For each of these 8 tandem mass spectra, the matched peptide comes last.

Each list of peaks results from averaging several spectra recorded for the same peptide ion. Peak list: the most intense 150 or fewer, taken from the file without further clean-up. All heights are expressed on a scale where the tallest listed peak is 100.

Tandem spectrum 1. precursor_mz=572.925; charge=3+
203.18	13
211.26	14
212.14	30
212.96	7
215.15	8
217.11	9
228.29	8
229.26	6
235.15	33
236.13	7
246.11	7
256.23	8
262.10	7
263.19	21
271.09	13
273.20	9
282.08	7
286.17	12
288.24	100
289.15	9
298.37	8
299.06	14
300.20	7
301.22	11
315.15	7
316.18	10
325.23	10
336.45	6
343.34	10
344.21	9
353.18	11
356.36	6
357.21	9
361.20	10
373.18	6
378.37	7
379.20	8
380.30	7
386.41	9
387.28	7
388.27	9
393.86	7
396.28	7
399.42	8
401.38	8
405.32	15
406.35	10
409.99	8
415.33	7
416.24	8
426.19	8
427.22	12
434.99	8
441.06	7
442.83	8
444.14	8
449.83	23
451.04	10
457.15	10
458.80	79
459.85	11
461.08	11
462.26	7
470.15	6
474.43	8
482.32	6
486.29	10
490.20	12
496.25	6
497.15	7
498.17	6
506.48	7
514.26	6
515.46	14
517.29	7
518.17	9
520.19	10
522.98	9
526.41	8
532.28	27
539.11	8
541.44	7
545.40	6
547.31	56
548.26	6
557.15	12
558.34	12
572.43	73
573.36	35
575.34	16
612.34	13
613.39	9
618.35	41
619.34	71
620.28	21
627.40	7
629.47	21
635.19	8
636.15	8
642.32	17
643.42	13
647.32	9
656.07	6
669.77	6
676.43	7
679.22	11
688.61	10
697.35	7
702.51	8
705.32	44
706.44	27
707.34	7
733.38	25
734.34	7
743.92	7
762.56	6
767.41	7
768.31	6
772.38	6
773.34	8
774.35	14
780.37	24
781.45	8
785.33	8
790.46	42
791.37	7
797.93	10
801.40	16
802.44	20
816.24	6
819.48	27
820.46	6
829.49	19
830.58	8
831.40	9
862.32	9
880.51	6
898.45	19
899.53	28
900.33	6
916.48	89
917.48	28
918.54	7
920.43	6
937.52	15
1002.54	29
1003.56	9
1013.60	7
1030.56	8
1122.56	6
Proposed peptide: YVVDTSDFGNSGNWR, confident
Share of listed intensity explained: 15% | Backbone bonds with an ion: 7 of 14
Marked peaks: 235.15 is a2+ | 263.19 is b2+ | 361.20 is y2+ | 514.26 is y4-H2O+ | 532.28 is y4+ | 619.34 is y5+ | 620.28 is y5+ iso1 | 647.32 is b6-H2O+ | 733.38 is y6+ | 734.34 is y6+ iso1 | 780.37 is b7+ | 781.45 is b7+ iso1 | 790.46 is y7+ | 791.37 is y7+ iso1 | 937.52 is y8+

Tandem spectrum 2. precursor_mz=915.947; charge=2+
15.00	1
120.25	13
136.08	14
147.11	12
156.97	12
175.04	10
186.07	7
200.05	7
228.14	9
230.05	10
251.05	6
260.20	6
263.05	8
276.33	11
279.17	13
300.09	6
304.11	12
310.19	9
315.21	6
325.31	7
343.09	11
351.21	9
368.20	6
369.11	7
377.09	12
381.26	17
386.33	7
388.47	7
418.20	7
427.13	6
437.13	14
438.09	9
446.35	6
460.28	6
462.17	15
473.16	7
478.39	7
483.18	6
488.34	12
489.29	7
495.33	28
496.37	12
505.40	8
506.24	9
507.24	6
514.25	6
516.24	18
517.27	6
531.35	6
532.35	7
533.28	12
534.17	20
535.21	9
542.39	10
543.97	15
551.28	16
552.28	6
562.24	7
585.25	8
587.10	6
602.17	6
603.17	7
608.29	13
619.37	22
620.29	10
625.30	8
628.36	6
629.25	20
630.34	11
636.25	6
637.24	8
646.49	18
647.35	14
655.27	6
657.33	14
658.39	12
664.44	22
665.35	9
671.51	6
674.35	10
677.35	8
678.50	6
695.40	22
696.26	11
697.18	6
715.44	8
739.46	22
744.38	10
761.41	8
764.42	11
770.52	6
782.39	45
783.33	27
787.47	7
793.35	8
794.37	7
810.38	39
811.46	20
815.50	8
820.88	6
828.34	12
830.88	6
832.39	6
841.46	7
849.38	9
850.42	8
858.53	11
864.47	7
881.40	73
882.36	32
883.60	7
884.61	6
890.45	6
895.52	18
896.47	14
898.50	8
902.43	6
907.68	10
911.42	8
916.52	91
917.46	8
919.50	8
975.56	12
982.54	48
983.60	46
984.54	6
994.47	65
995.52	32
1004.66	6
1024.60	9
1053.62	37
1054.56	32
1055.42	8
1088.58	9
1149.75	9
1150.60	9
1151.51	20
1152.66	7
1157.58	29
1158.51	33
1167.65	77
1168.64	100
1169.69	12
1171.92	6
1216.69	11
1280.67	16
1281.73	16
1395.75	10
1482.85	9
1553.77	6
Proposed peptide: SSFN(deam)NINASISSINAYK, probable / SSFNN(deam)INASISSINAYK, unlikely
Share of listed intensity explained: 30% | Backbone bonds with an ion: 13 of 16
Marked peaks, taking the likeliest candidate: 120.25 is F immonium | 136.08 is Y immonium | 147.11 is y1+ or a2+ | 175.04 is b2+ | 304.11 is b3-H2O+ | 310.19 is y2+ | 381.26 is y3+ | 437.13 is b4+ | 495.33 is y4+ | 496.37 is y4+ iso1 | 533.28 is b5-H2O+ | 534.17 is b5-NH3+ | 535.21 is b5-NH3+ iso1 | 551.28 is b5+ | 552.28 is b5+ iso1 | 608.29 is y5+ | 636.25 is a6+ | 664.44 is b6+ | 665.35 is b6+ iso1 | 677.35 is y6-H2O+ | 695.40 is y6+ | 696.26 is y6+ iso1 | 761.41 is b7-NH3+ | 764.42 is y7-H2O+ | 782.39 is y7+ | 783.33 is y7+ iso1 | 832.39 is b8-NH3+ | 849.38 is b8+ | 895.52 is y8+ | 919.50 is b9-NH3+ | 982.54 is y9+ | 1053.62 is y10+ | 1150.60 is y11-NH3+ | 1167.65 is y11+ | 1280.67 is y12+ | 1281.73 is y12+ iso1

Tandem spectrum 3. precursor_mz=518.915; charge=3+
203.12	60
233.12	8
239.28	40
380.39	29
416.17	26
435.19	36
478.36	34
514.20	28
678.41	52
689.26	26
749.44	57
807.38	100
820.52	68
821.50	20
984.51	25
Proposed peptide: STMDHYAASNPL(+6)NK, probable
Share of listed intensity explained: 49% | Backbone bonds with an ion: 6 of 13
Marked peaks: 239.28 is y4++ | 380.39 is y3+ | 435.19 is b4+ | 678.41 is y6+ | 749.44 is y7+ | 820.52 is y8+ | 821.50 is y8+ iso1

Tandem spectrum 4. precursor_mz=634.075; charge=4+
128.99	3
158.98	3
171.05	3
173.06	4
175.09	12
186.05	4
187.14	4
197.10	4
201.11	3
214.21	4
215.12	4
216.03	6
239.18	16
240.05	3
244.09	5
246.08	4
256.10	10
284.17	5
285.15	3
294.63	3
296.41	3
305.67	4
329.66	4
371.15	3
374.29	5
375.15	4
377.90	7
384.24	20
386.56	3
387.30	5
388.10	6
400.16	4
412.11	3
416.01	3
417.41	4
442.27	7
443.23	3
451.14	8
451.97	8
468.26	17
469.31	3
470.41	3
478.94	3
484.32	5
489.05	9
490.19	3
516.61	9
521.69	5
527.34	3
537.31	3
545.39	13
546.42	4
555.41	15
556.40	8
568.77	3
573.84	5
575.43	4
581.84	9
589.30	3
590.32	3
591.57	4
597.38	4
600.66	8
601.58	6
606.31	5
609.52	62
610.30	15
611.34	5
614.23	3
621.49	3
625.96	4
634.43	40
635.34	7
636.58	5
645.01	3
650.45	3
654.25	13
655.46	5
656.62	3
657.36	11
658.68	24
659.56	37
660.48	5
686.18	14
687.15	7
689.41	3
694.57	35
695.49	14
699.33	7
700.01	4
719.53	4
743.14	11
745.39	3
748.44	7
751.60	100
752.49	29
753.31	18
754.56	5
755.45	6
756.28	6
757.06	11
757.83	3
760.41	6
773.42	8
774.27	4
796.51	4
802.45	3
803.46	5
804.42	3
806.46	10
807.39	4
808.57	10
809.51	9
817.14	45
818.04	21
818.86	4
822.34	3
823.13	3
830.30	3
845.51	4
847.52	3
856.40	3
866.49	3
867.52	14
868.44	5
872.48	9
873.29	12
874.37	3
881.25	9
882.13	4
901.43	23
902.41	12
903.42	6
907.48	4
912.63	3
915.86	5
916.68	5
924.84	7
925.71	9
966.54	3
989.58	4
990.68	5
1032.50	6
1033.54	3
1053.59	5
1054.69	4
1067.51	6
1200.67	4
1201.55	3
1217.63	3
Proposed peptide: VRPN(deam)SMSQMNAVQLYRPSVAQR, confident
Share of listed intensity explained: 35% | Backbone bonds with an ion: 11 of 21
Marked peaks: 175.09 is y1+ | 239.18 is b2-NH3+ | 256.10 is b2+ | 374.29 is y3+ | 468.26 is b4+ | 469.31 is b4+ iso1 | 489.05 is y8++ | 516.61 is b9++ | 537.31 is b5-H2O+ | 545.39 is y9++ or y14+++ | 555.41 is b5+ | 609.52 is b11++ or y10++ | 657.36 is y6+ | 694.57 is y12++ | 751.60 is y13++ | 773.42 is b7+ | 774.27 is b7+ iso1 | 817.14 is y14++ | 881.25 is y15++ | 901.43 is b8+ | 902.41 is b8+ iso1 | 1032.50 is b9+

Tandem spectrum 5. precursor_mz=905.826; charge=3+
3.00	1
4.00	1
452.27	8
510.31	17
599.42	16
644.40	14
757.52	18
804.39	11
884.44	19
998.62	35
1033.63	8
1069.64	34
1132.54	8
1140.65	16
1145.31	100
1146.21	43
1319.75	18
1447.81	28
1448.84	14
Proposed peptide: SEPLPLAFAVQDGASYAGAIL(+6)KDEL(+6)K, probable
Share of listed intensity explained: 65% | Backbone bonds with an ion: 7 of 25
Marked peaks: 510.31 is y4+ | 757.52 is y6+ | 998.62 is y9+ | 1069.64 is y10+ | 1145.31 is y22++ | 1319.75 is y12+ | 1447.81 is y14+ | 1448.84 is y14+ iso1

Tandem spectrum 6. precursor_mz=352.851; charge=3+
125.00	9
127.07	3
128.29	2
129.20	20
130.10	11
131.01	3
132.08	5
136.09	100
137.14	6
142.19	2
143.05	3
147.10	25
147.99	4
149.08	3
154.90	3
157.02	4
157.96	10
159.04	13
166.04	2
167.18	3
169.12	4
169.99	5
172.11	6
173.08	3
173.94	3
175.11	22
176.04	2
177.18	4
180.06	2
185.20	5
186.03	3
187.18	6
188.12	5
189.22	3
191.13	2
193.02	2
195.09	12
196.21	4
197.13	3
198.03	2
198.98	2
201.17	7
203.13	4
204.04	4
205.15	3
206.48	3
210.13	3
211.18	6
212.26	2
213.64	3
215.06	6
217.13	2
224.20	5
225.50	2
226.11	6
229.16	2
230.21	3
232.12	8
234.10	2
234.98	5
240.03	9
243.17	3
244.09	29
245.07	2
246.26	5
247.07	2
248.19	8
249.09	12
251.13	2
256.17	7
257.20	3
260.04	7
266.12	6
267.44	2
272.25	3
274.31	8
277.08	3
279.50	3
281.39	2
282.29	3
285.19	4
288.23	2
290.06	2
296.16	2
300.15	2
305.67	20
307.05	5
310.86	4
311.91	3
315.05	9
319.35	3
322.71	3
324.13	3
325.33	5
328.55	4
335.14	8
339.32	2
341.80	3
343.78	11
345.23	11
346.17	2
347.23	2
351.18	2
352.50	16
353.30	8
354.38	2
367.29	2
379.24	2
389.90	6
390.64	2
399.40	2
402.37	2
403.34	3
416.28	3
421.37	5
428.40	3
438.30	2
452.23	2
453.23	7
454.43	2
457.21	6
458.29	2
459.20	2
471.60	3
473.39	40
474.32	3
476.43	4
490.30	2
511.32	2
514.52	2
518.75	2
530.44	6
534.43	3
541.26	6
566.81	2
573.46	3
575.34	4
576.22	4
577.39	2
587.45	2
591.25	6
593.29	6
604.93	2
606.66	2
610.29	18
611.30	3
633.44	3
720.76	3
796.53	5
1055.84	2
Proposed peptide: YPWHGALGR, confident
Share of listed intensity explained: 31% | Backbone bonds with an ion: 6 of 8
Marked peaks: 136.09 is Y immonium | 159.04 is W immonium | 175.11 is y1+ | 232.12 is y2+ | 244.09 is b2-NH3+ | 305.67 is y6++ | 345.23 is y3+ | 416.28 is y4+ | 473.39 is y5+ | 474.32 is y5+ iso1 | 610.29 is y6+ | 611.30 is y6+ iso1

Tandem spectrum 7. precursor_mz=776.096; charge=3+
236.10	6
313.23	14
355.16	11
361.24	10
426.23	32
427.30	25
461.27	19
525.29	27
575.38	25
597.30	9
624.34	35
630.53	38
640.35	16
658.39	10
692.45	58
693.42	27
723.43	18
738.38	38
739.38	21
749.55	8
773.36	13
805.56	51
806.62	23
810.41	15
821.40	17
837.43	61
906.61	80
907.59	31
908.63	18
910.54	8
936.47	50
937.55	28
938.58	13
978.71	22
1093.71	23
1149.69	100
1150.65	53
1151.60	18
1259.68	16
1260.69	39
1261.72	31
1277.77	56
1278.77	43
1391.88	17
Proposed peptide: VVYDFVNVIQGDATLNQAL(+6)IK, probable
Share of listed intensity explained: 64% | Backbone bonds with an ion: 9 of 20
Marked peaks: 361.24 is y3-H2O+ | 525.29 is b9++ | 575.38 is y11++ | 624.34 is b5+ | 630.53 is y12-H2O++ | 692.45 is y6+ | 693.42 is y6+ iso1 | 723.43 is b6+ | 805.56 is y7+ | 806.62 is y7+ iso1 | 837.43 is b7+ | 906.61 is y8+ | 907.59 is y8+ iso1 | 936.47 is b8+ | 937.55 is b8+ iso1 | 1149.69 is y11+ | 1150.65 is y11+ iso1 | 1277.77 is y12+ | 1278.77 is y12+ iso1

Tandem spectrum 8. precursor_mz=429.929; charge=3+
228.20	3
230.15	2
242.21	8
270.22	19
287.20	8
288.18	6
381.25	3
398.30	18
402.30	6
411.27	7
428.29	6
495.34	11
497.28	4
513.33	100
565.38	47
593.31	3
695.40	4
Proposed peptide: RLQDPLAEL(+6)VK, probable
Share of listed intensity explained: 83% | Backbone bonds with an ion: 4 of 10
Marked peaks: 228.20 is y2-H2O+ | 242.21 is a2+ | 270.22 is b2+ | 381.25 is b3-NH3+ | 398.30 is b3+ | 495.34 is b4-H2O+ | 513.33 is b4+ | 565.38 is y5+ | 593.31 is b5-NH3+

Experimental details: This sample is of Escherichia coli origin. MS/MS fragmentation: HCD. The fragment scans are low resolution (about ±0.5 m/z).